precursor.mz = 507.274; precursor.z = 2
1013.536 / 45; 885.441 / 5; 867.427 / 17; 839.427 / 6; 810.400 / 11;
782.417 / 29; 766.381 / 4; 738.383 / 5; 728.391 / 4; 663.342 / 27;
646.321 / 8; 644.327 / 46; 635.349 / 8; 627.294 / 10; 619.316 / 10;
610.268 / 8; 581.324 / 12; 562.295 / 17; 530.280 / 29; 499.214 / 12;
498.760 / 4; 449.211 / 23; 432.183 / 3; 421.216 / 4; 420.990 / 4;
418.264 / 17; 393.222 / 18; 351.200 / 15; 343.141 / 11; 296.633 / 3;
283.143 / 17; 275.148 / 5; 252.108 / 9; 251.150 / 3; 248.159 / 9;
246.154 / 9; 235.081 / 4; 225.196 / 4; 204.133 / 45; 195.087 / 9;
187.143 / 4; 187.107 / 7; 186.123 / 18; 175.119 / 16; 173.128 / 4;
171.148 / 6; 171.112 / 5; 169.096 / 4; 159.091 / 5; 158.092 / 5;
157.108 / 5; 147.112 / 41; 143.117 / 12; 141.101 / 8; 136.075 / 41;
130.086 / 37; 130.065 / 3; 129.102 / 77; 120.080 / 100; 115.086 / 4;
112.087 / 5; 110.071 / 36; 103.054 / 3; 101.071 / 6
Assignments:
| m/z | ion |
|---|---|
| 112.087 | imm(R-NH3) |
| 120.080 | imm(F) |
| 129.102 | y1-H2O |
| 130.086 | y1-NH3 |
| 136.075 | imm(Y) |
| 147.112 | y1 |
| 186.123 | y2-H2O |
| 187.107 | y2-NH3 |
| 204.133 | y2 |
| 351.200 | y3 |
| 421.216 | a3 |
| 432.183 | b3-NH3 |
| 449.211 | b3 |
| 498.760 | precursor-NH3(2+) |
| 562.295 | b4 |
| 635.349 | a5 |
| 646.321 | b5-NH3 |
| 663.342 | b5 |
| 782.417 | a6 |
| 810.400 | b6 |
| 839.427 | y7-H2O |
| 867.427 | b7 |
| 1013.536 | precursor |
Match: RYEITFGK (confidence 98%)
Modified residues: none; Molecular formula: C47H72N12O13; Theoretical neutral mass: 1012.5342 Da; Backbone bonds with an ion: 5 of 7; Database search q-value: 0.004; Observed mass: 1012.533 Da; Order not shown by the fragments: R1-E3

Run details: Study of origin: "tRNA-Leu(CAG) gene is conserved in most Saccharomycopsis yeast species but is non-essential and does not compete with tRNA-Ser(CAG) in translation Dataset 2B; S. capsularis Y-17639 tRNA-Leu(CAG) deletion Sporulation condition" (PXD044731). The origin of the sample is Saccharomycopsis capsularis. Sample details: strain: NRRL Y-17639; genotype: tRNA-Leu(CAG) deletion; material: cells; treatment: sporulation condition; medium: YM agar; time: 24 days at 25 °C. Cleavage enzyme: trypsin. Source instrument: Q Exactive. Fragments with a clear isotope pattern were recalculated as singly charged ions.